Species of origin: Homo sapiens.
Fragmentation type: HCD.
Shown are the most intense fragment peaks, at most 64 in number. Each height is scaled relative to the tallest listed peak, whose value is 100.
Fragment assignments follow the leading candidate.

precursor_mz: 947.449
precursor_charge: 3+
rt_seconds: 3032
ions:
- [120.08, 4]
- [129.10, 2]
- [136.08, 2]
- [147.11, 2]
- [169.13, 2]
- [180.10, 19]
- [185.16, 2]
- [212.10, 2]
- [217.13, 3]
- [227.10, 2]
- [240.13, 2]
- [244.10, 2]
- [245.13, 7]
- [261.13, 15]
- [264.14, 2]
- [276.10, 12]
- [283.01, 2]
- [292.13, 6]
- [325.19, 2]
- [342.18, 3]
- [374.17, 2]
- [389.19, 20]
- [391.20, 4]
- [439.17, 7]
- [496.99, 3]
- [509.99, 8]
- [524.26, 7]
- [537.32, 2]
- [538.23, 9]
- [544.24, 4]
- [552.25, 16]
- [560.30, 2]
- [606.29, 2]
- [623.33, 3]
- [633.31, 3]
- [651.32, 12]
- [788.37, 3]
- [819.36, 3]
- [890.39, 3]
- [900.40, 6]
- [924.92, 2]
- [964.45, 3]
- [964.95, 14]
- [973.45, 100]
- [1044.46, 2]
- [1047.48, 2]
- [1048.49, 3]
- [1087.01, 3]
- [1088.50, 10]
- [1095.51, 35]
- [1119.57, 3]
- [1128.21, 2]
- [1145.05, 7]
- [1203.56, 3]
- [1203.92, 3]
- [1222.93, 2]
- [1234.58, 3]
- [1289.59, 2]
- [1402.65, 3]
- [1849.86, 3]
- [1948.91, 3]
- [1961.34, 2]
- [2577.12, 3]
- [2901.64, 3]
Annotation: 147.11 y1+, 819.36 y6+, 890.39 y7+, 1088.50 y9+, 1289.59 y11+, 1402.65 y12+, 924.92 y16++, 973.45 y17++, 1095.51 y19++, 1145.05 y20++, 261.13 b2+, 389.19 b3+, 552.25 b4+, 651.32 b5+, 1849.86 b16+, 129.10 y1-H2O+, 964.45 y17-H2O++, 964.95 y17-NH3++, 1087.01 y19-NH3++, 325.19 b3-CH4SO+, 633.31 b5-H2O+, 524.26 a4+, 212.10 internal-NP, 217.13 internal-PF-CO, 245.13 internal-PF, 264.14 internal-QY-CO, 276.10 internal-M[Oxidation]Q, 292.13 internal-QY, 342.18 internal-PFP, 391.20 internal-QYV, 439.17 internal-M[Oxidation]QY, 538.23 internal-M[Oxidation]QYV, 544.24 internal-PPFSD, 120.08 immonium F, 136.08 immonium Y
Top hit: IM[Oxidation]QYVPFPPFSDISNPTAHENYEK, probability 0.99
Mods: oxidation on M2 | Chemical formula: C130H186N30O40S | Intensity explained: 78% | Measured neutral mass: 2839.325 Da | Order taken from the database: I1-M2, P6-F7, P9-D12, S14-N15, H19-E23